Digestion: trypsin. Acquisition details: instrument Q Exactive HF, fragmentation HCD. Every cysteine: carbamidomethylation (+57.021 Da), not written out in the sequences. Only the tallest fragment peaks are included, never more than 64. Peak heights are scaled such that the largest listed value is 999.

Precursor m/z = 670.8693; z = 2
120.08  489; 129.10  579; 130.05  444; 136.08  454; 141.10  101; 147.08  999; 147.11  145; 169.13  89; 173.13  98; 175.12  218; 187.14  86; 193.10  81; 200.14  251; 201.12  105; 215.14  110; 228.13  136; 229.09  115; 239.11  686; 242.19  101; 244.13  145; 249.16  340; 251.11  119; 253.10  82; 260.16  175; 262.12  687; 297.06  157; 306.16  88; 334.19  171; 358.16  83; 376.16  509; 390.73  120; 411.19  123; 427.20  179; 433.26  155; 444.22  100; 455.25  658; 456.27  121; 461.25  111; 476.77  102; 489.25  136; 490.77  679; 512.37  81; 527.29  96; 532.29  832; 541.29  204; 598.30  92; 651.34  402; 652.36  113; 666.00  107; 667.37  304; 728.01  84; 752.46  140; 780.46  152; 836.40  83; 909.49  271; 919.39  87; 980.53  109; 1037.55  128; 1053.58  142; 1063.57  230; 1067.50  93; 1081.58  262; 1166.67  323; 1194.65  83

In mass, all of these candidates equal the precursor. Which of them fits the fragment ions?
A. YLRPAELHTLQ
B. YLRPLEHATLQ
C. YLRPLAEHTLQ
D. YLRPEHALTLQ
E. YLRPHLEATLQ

YLRPHLEATLQ, choice E.

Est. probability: 99%
Assigned peaks: 147.08 [y1] | 260.16 [y2] | 433.26 [b3] | 667.37 [b5] | 334.19 [b5^2] | 780.46 [b6] | 390.73 [b6^2] | 909.49 [b7] | 455.25 [b7^2] | 980.53 [b8] | 490.77 [b8^2] | 1081.58 [b9] | 541.29 [b9^2] | 1194.65 [b10] | 130.05 [y1-17] | 1063.57 [b9-18] | 532.29 [b9-18^2] | 249.16 [a2] | 1053.58 [a9] | 1166.67 [a10] | 187.14 [int(TL-28)] | 215.14 [int(TL)] | 136.08 [immonium Y]